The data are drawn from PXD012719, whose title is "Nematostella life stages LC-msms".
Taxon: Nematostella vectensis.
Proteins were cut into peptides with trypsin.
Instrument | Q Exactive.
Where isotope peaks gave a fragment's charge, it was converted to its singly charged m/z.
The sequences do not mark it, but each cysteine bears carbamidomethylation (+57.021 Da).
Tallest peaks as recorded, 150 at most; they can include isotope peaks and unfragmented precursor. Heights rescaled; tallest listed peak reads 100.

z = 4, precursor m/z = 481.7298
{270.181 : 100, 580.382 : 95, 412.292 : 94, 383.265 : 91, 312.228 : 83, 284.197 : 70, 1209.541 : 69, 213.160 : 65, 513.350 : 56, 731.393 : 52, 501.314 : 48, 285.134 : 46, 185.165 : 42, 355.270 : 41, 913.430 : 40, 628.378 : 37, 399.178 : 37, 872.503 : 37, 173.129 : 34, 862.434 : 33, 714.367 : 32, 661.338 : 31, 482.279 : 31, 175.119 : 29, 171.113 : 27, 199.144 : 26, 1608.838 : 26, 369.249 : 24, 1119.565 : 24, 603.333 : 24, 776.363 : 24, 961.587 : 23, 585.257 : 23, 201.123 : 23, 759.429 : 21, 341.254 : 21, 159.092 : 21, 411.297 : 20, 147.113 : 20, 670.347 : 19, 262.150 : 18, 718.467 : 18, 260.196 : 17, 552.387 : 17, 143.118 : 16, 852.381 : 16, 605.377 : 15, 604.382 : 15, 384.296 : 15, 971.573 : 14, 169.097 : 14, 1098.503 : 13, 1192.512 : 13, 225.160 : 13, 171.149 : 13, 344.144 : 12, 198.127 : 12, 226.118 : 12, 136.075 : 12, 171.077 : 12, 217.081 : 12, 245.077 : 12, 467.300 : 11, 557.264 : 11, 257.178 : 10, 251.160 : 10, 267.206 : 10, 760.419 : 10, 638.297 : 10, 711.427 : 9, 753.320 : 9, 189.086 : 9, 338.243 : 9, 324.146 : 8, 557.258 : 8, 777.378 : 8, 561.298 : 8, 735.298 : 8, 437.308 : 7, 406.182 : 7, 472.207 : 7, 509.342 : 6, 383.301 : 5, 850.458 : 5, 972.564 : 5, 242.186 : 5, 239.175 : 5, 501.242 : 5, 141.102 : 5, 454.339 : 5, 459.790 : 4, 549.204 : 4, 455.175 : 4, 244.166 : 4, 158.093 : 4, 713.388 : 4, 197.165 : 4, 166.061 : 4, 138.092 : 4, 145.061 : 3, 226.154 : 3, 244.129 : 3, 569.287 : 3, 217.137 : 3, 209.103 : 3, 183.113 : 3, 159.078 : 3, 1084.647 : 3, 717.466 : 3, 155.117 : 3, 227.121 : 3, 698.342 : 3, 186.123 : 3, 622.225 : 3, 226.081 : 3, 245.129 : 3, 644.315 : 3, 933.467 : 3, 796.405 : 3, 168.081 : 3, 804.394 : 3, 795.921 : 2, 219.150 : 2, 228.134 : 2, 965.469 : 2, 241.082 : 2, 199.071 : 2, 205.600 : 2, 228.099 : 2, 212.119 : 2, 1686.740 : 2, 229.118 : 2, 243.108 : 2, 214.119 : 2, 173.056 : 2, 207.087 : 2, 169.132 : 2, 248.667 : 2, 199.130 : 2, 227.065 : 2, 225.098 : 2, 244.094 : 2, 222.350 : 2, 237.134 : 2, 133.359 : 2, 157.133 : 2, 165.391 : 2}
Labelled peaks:
| m/z | ion |
|---|---|
| 175.119 | y1 |
| 262.150 | y2 |
| 661.338 | y5 |
| 776.363 | y6 |
| 913.430 | y7 |
| 1098.503 | y9 |
| 285.134 | b2 |
| 399.178 | b3 |
| 585.257 | b4 |
| 698.342 | b5 |
| 158.093 | y1-NH3 |
| 245.129 | y2-NH3 |
| 644.315 | y5-NH3 |
| 1209.541 | y10-NH3 |
| 557.258 | a4 |
| 670.347 | a5 |
| 159.092 | W immonium |
Proposed peptide: FHNWLQNAHDWNVSR
Match probability: 0.99
Formula: C87H118N28O23
Monoisotopic mass: 1922.8925 Da
Precursor error: -1.2 ppm
Matched intensity: 17%
Bonds covered: 10 of 14
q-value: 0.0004
Protein match: Isoleucine--tRNA ligase, cytoplasmic (NEMVEDRAFT_v1g168885, A7SCA3)
Organism: Nematostella vectensis
Observed mass: 1922.890 Da
Stretches of unproven order: F1-H2, N7-A8, W11-V13